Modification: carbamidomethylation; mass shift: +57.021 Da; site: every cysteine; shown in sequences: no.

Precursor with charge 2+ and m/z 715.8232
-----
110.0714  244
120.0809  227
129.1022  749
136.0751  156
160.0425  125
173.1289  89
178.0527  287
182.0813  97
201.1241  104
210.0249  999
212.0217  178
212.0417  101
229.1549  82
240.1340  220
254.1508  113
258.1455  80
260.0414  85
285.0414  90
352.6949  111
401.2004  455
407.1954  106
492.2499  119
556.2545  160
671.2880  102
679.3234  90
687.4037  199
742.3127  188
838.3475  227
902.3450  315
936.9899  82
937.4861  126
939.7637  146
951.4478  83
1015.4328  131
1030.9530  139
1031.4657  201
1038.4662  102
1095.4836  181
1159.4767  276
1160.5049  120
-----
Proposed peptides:
1. ASIGSLCADARM[Oxidation]Y: confident
PTMs: oxidation on M12; Molecular formula: C58H95N17O21S2; Error: -0.8 ppm; Intensity explained: 31%; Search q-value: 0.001; Organism: Homo sapiens; Observed mass: 1429.632 Da; Cleavage: one end was not made by the enzyme
Annotated peaks: y1 +Y = 182.0813, y4 +ARM[Oxidation] = 556.2545, y5 +D = 671.2880, y6 +A = 742.3127, y7 +C = 902.3450, y8 +L = 1015.4328, y10 +GS = 1159.4767, y7-CH4SO = 838.3475, y9-CH4SO = 1038.4662, y10-CH4SO = 1095.4836, b3-H2O = 254.1508, internal-SIG-H2O = 240.1340, internal-SIG = 258.1455, imm Y = 136.0751

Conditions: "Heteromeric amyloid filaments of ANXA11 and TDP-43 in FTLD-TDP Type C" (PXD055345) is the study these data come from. Organism(s): Homo sapiens. Sample details: material: prefrontal cortex, sarkosyl-insoluble filament extract; clinical group: FTLD-TDP type C; extract: sarkosyl-insoluble, chymotrypsin digest; fraction: 4. The protein sample was treated with chymotrypsin for digestion. Recorded with HCD fragmentation (instrument: Q Exactive Plus).